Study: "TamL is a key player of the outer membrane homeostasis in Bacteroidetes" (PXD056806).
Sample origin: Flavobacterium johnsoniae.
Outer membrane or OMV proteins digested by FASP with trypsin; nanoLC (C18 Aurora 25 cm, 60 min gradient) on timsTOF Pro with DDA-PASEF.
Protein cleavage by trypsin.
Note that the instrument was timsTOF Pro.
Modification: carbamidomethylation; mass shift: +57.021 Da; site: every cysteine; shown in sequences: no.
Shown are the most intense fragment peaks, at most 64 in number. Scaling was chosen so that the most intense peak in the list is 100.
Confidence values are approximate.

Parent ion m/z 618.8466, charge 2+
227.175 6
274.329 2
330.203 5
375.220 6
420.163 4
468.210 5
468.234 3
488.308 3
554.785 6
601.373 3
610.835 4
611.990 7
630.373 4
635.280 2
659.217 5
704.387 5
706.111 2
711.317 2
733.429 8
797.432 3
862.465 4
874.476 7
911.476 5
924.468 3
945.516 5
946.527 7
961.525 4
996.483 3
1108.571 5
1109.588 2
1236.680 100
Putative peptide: KYAGIISEVEK - 99%
Mods: none
Error: +2.0 ppm
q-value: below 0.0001
Measured neutral mass: 1235.679 Da
Peak annotations: b7 at 733.43 | y8 at 874.48 | y3 at 375.22 | y10^2 at 554.79 | y6 at 704.39 | y10 at 1108.57 | y9 at 945.52 | b9 at 961.53 | b8 at 862.47